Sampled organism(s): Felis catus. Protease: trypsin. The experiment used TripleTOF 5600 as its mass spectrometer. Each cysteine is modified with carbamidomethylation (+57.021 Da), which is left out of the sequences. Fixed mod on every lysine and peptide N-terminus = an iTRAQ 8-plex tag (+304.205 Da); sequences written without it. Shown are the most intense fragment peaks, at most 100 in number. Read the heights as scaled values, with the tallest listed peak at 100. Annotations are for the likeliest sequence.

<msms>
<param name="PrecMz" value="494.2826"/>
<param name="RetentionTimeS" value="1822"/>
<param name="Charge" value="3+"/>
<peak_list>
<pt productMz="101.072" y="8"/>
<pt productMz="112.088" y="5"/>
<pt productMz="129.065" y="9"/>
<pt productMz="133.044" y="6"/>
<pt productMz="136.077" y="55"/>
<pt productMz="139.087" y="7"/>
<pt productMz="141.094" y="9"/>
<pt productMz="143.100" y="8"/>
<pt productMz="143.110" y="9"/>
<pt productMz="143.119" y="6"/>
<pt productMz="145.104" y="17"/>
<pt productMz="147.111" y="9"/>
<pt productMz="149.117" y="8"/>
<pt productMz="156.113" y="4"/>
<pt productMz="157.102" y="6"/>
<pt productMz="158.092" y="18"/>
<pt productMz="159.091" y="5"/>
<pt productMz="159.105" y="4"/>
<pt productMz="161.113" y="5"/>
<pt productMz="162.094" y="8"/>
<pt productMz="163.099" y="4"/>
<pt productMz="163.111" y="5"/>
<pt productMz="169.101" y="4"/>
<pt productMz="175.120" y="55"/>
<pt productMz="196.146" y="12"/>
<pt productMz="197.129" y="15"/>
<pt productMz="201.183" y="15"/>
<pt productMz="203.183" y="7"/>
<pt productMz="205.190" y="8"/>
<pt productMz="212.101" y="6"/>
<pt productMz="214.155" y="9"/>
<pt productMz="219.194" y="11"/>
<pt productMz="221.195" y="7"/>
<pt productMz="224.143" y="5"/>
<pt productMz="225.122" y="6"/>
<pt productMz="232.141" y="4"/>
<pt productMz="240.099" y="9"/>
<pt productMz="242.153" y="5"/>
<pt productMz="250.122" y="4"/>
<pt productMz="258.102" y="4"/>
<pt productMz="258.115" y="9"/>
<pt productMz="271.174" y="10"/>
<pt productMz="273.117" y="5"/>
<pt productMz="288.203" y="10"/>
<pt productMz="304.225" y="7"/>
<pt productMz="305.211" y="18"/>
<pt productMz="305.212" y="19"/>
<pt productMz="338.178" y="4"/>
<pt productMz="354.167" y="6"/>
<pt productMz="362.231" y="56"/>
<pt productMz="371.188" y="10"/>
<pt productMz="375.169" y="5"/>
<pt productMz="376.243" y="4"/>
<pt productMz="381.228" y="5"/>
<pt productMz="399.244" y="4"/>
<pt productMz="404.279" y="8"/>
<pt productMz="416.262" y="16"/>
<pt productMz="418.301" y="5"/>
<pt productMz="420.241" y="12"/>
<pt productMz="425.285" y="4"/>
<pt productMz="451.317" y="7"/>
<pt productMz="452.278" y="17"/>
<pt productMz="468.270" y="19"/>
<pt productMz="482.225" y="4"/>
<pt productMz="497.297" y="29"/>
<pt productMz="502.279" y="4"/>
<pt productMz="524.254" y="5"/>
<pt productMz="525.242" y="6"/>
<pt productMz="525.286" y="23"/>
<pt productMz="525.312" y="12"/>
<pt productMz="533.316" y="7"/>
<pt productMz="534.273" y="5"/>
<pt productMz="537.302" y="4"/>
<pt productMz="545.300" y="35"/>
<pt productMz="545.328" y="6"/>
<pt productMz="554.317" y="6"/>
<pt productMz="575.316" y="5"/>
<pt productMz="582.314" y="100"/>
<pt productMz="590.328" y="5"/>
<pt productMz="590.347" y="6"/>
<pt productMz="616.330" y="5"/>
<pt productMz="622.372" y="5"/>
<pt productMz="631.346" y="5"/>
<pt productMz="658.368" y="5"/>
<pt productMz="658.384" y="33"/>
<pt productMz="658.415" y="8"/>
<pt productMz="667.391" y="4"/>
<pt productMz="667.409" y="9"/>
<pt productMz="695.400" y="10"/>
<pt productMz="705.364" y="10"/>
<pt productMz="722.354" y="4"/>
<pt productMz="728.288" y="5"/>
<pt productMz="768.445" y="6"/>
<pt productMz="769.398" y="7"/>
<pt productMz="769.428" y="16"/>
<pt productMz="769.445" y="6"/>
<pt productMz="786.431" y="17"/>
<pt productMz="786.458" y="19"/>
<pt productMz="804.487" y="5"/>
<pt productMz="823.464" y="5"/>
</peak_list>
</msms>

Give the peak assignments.
101.072 Q immonium
112.088 R-NH3 immonium
136.077 Y immonium
158.092 y1-NH3
175.120 y1
271.174 y2-NH3
288.203 y2
305.212 intact tag
362.231 b1
416.262 y3
497.297 a2
545.300 y4
554.317 a3
582.314 b3
658.384 y5
667.409 a4
695.400 b4
768.445 y6-H2O
769.428 y6-NH3
769.445 y6-H2O iso1
786.458 y6
823.464 b5

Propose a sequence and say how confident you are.
GYGIQIEQIR
Confidence: very high

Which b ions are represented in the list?
b1, b3, b4 and b5.